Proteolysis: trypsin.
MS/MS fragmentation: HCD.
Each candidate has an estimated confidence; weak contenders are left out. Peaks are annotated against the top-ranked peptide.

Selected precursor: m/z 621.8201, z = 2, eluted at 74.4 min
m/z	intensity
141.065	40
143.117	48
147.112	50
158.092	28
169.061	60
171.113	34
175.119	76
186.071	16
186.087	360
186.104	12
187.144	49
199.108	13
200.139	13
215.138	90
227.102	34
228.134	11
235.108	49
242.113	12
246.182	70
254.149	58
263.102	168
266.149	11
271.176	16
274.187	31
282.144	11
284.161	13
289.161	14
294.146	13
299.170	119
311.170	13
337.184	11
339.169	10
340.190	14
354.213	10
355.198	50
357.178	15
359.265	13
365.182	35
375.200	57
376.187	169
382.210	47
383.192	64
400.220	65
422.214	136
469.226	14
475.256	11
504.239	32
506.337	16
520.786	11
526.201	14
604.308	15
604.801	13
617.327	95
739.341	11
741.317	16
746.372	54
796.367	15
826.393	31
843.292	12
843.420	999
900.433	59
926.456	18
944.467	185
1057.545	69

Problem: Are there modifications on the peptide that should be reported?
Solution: No modification to report.

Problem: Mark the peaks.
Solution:
175.119: y(1) +R
375.200: y(3) +AE
504.239: y(4) +E
617.327: y(5) +L
746.372: y(6) +E
843.420: y(7) +P
422.214: y(7) 2+
944.467: y(8) +T
1057.545: y(9) +L
186.087: b(2) +AN
299.170: b(3) +L
400.220: b(4) +T
826.393: y(7)-NH3
926.456: y(8)-H2O
169.061: b(2)-NH3
282.144: b(3)-NH3
382.210: b(4)-H2O
383.192: b(4)-NH3
158.092: a(2)
271.176: a(3)
171.113: int. TP-CO
187.144: int. LT-CO
199.108: int. TP
200.139: int. NL-CO
215.138: int. LT
227.102: int. PE
228.134: int. NL
469.226: int. PELE

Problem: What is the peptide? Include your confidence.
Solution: ANLTPELEAER (prob. 99%)

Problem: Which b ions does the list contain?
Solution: b2, b3 and b4.